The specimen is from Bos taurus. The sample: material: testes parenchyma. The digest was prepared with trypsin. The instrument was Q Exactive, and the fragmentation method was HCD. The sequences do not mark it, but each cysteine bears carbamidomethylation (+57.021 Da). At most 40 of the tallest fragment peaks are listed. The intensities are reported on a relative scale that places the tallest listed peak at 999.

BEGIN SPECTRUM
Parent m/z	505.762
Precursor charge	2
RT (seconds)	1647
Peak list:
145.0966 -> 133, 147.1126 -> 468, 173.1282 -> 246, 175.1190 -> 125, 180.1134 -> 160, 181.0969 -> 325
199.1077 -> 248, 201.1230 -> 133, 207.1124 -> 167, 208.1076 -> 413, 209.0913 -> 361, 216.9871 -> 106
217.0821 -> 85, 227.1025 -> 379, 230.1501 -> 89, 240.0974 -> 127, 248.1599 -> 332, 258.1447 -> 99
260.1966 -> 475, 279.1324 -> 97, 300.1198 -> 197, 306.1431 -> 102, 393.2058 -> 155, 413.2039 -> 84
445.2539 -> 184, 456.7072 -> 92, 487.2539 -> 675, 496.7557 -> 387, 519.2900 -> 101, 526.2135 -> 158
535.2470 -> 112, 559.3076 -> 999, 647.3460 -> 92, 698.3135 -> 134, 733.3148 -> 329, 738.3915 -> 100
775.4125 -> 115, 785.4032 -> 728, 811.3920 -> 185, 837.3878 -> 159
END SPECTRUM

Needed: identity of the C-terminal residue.
K, lysine.

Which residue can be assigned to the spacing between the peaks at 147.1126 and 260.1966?
The gap comes to 113.0840. The residue that fits is leucine or isoleucine (L/I), residue mass 113.0841.

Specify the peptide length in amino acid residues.
The peptide is 9 residues long.

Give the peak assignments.
y1 = 147.11 | int(PE-CO) = 199.11 | b2-H2O = 208.11 | b2-NH3 = 209.09 | int(PE) = 227.10 | y2 = 260.20 | int(PSD) = 300.12 | b3-NH3 = 306.14 | y7^2+ = 393.21 | int(PSDL) = 413.20 | parent-H2O^2+ = 496.76 | int(PEPSD) = 526.21 | y5 = 559.31 | b7-H2O = 733.31 | y7 = 785.40

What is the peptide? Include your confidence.
QPPEPSDLK
Estimated confidence: 99%

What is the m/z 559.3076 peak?
The peak at m/z 559.3076 is the ion y5, which here means the last 5 residues (PSDLK), charge 1+.

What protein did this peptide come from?
17S U2 SnRNP complex component HTATSF1 (HTATSF1, A0A3Q1ML81), residues 104 to 112.

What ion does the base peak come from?
Ion y5 is the peak at m/z 559.3076: the last 5 residues (PSDLK), charge 1+.

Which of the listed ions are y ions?
y1, y2, y5 and y7.